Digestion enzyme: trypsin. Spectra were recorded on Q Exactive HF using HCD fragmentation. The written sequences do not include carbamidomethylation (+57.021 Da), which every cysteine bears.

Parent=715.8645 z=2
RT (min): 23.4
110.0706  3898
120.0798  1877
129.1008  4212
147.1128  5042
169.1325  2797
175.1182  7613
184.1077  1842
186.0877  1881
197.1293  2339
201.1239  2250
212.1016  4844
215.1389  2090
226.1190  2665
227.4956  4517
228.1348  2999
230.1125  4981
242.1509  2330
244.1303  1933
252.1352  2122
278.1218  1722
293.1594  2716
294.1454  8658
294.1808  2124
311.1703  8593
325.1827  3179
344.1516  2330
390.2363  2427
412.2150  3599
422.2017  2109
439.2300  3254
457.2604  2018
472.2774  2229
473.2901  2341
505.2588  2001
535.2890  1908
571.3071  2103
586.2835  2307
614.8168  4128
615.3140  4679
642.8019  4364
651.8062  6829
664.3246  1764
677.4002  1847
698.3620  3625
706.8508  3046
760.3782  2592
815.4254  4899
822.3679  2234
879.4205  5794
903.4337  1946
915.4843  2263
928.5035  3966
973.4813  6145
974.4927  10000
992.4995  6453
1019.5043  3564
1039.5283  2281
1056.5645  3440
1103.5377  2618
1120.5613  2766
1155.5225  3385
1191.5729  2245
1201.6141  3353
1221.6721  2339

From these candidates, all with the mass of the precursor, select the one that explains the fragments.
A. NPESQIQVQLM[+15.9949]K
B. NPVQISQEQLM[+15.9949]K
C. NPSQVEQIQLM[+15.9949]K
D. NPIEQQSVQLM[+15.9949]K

B
Matching the b and y ions to the spectrum gives 4 for A, 10 for B, 4 for C and 5 for D.

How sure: near certain
Annotation: 147.11 y1 +K; 294.15 y2 +M[+15.9949]; 535.29 y4 +QL; 664.32 y5 +E; 879.42 y7 +SQ; 992.50 y8 +I; 1120.56 y9 +Q; 212.10 b2 +NP; 311.17 b3 +V; 439.23 b4 +Q; 129.10 y1-H2O; 815.43 y7-CH4SO; 928.50 y8-CH4SO; 974.49 y8-H2O; 1056.56 y9-CH4SO; 1103.54 y9-NH3; 1201.61 y10-H2O; 293.16 b3-H2O; 422.20 b4-NH3; 184.11 a2; 706.85 parent-H2O++; 325.18 internal-PVQ